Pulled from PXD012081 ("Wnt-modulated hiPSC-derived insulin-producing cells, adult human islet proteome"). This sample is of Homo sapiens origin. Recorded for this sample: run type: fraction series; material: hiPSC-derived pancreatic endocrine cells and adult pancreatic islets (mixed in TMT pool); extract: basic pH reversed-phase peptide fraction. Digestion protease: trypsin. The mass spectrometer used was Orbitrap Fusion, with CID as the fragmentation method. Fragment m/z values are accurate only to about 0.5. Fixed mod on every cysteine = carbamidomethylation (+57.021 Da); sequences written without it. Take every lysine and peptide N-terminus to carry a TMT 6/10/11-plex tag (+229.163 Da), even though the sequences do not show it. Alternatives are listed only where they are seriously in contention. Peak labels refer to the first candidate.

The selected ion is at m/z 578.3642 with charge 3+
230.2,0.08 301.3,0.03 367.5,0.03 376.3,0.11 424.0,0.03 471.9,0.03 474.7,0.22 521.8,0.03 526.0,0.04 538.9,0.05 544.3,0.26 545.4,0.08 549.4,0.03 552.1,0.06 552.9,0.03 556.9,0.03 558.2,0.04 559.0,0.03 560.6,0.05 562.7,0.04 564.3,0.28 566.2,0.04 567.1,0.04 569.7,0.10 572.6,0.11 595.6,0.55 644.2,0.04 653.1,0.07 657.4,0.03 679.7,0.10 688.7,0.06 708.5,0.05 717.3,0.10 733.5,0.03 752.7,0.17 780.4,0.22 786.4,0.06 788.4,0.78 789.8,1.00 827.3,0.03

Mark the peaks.
y1 +K	376.3
y2 +K	733.5
y4 2+ +TL	474.7
y5 2+ +E	538.9
y6 2+ +I	595.6
y7 2+ +D	653.1
y8 2+ +Q	717.3
b1 +A	301.3
b3 +QD	544.3
b4 +I	657.4
b5 +E	786.4
b8 2+ +TLK	679.7
prec-H2O 3+	572.6
b3 13C	545.4

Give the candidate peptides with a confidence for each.
AQDIETLKK
Confidence: 99%
Close rivals: none

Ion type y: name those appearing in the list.
y1, y2, y4, y5, y6, y7 and y8.

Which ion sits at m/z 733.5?
At m/z 733.5 the ion is y2, which denotes the last 2 residues (KK), charge 1+.

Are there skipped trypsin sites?
1: after K8.